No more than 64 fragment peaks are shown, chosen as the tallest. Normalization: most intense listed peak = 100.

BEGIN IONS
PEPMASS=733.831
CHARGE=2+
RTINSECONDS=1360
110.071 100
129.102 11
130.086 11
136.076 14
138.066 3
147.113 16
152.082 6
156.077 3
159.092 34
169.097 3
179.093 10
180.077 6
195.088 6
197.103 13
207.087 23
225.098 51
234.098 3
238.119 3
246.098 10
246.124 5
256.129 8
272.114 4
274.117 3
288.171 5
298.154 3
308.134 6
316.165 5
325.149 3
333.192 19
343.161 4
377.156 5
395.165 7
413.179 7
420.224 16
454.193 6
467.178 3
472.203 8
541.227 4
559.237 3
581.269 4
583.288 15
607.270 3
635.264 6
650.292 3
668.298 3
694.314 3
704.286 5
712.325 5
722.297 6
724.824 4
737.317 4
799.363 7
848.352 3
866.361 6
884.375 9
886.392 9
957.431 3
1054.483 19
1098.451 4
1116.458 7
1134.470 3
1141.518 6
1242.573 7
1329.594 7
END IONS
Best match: HSTSPASSEYSWK [99%]
Modifications: none
Bonds covered: 12 of 12
Measured neutral mass: 1465.647 Da
Annotation:
immonium H	110.071
b2	225.098
immonium W	159.092
b2-H2O	207.087
y2	333.192
y9	1054.483
y3	420.224
y1	147.113
y4	583.288
immonium Y	136.076
a2	197.103
y1-NH3	130.086
y1-H2O	129.102
b9	884.375
y7	886.392
int. PASSE	472.203
int. SPA	256.129
b4	413.179
b11-H2O	1116.458
y12	1329.594
b4-H2O	395.165
y11	1242.573
y6	799.363
y10	1141.518
int. PASSEY	635.264
b3-H2O	308.134
b9-H2O	866.361
y2-NH3	316.165
y5	712.325
int. SW-CO	246.124
b8-H2O	737.317
b6	581.269
int. SPAS	343.161
p-H2O^2	724.824
a3	298.154
y8	957.431
int. SPA-H2O	238.119
y5-H2O	694.314
int. SW	274.117
int. PA	169.097
b7	668.298
int. SSEY	467.178
b7-H2O	650.292
b11	1134.470

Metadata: Experimental condition: run type: standard. Ion dissociation was performed by HCD. The sample consists of synthetic peptides.